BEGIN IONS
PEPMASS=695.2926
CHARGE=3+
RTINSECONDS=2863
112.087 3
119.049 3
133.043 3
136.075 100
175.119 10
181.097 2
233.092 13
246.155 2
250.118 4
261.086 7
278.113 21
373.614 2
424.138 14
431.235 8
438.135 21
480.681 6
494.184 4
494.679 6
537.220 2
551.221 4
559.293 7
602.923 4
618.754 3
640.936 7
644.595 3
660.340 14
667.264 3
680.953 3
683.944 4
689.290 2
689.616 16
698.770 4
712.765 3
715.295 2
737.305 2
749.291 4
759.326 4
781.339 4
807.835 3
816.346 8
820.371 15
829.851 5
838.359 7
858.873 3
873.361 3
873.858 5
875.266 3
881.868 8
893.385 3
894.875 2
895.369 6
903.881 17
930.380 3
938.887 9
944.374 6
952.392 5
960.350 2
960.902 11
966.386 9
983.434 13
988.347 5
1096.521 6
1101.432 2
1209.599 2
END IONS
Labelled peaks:
136.075: imm Y
278.113: b2+
903.881: y15++
689.616: parent-NH3+++
820.371: y7+
660.340: y6+
983.434: y8+
960.902: y16++
175.119: y1+
431.235: y4+
261.086: b2-NH3+
559.293: y5+
640.936: y16+++
838.359: y14++
1096.521: y9+
895.369: y15-NH3++
952.392: y16-NH3++
988.347: b8+
829.851: y14-NH3++
250.118: a2+
781.339: y13++
602.923: y15+++
875.266: b7+
112.087: imm R-NH3
133.043: imm C(cam)
246.155: y2+
960.350: a8+
737.305: y12-NH3++
894.875: y15-H2O++
1101.432: b9+
689.290: parent-H2O+++
1209.599: y10+
Interpretation: YNMNANEILYC[+57.0215]TQGQAR plus a calcium ion in place of two protons (+37.947 Da), site not determined
Confidence: 90%

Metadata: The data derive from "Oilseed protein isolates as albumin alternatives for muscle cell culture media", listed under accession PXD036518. Sample conditions: organism: Brassica napus; material: rapeseed protein isolate; extract: alkaline extraction, acid precipitation, soluble at pH 7.2, ultrafiltration 3 kDa. Proteins were cut into peptides with trypsin. Note that the data were acquired on Orbitrap Exploris 480 with HCD fragmentation.